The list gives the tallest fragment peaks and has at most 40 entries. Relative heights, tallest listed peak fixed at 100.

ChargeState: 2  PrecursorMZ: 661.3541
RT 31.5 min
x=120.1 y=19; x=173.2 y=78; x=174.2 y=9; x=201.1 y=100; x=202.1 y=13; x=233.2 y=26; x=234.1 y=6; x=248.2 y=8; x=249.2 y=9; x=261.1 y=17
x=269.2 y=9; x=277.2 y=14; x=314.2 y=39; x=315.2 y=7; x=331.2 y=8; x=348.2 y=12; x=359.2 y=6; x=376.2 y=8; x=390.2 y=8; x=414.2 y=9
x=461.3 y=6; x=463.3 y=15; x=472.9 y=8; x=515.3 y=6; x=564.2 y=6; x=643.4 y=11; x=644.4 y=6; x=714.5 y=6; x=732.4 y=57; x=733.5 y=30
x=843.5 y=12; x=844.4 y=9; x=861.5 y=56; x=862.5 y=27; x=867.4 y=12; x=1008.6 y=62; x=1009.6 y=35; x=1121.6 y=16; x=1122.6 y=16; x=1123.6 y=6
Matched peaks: Imm-F 120.1, a2 173.2, b2 201.1, y2 248.2, b3 314.2, y6++ 331.2, y3-NH3 359.2, y3 376.2, b4 461.3, y4 463.3, y5 564.2, b6-H2O or y6-H2O 643.4, y7-H2O 714.5, y7 732.4, y7 iso1 733.5, y8-H2O 843.5, y8 861.5, y8 iso1 862.5, y9 1008.6, y9 iso1 1009.6, y10 1121.6
Possible peptides:
* SLLFEAPTSQTK	0.99
Chemical formula: C59H96N14O20
Monoisotopic mass: 1320.6925 Da
Error: +0.8 ppm
Share of listed intensity explained: 75%
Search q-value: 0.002
Species: Ruminiclostridium cellulolyticum
Neutral mass: 1320.694 Da

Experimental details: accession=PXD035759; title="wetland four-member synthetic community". Recorded for this sample: organism: Ruminiclostridium cellulolyticum + Desulfovibrio vulgaris + Methanospirillum hungatei + Methanosaeta concilii; strain: H10 + Hildenborough + JF-1 + GP6; material: cells (quad-culture cell pellet); medium: modified VM medium with 10 g/L cellulose. The peptides result from digestion with trypsin. Acquired on LTQ Orbitrap Elite with HCD. MS2 resolution: low (0.5 m/z tolerance).